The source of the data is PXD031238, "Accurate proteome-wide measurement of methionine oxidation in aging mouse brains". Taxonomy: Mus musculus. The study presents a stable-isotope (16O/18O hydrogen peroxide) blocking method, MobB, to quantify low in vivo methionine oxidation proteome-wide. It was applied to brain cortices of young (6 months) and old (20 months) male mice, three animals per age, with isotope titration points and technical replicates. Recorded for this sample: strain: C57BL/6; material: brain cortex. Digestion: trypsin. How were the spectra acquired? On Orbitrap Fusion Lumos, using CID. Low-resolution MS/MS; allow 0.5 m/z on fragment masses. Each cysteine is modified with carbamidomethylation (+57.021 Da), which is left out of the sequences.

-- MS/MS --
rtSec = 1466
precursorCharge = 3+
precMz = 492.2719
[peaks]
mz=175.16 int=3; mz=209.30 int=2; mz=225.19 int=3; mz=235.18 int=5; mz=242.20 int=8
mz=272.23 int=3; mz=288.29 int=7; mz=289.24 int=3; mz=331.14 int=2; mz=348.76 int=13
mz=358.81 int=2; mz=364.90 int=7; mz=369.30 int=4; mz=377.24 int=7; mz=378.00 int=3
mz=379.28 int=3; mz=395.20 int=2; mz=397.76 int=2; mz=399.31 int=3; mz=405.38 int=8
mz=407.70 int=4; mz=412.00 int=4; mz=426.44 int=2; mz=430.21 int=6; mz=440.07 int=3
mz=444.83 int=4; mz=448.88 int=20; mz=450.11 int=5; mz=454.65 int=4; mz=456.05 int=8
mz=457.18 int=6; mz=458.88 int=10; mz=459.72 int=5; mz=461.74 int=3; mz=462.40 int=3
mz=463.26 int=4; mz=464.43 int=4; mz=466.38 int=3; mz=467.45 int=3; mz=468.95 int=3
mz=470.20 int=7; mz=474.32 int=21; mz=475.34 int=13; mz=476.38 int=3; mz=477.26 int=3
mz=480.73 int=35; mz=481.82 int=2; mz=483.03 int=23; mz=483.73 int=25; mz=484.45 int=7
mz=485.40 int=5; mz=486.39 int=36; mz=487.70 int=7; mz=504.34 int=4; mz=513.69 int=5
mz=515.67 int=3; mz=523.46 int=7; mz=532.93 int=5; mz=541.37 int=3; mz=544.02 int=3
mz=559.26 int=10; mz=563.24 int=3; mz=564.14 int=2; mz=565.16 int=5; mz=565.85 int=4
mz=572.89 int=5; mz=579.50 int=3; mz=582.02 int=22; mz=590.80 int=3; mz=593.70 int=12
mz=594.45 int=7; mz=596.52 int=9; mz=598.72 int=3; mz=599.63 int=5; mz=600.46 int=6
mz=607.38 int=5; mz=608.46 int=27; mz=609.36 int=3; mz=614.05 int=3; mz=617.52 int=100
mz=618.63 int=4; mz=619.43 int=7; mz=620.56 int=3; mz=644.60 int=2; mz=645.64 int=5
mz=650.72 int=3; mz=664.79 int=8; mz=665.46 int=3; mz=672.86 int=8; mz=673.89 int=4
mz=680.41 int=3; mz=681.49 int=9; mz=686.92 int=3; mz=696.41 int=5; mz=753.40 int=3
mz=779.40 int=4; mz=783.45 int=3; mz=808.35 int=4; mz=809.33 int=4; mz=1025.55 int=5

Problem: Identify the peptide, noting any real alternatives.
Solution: LQAHETVHEVALK (0.99)

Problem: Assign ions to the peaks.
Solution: 331.14 -> y3; 348.76 -> y6 2+; 430.21 -> y4; 448.88 -> y8 2+; 458.88 -> b8 2+; 486.39 -> precursor-H2O 3+; 559.26 -> y5; 582.02 -> y10 2+; 608.46 -> b11 2+ or y11-H2O 2+; 617.52 -> y11 2+; 664.79 -> b12 2+; 680.41 -> b6; 681.49 -> y12 2+; 696.41 -> y6; 779.40 -> b7; 1025.55 -> y9

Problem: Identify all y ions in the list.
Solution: y3, y4, y5, y6, y8, y9, y10, y11 and y12.

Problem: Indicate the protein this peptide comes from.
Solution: Kinesin heavy chain isoform 5A (Kif5a, P33175), residues 671 to 683.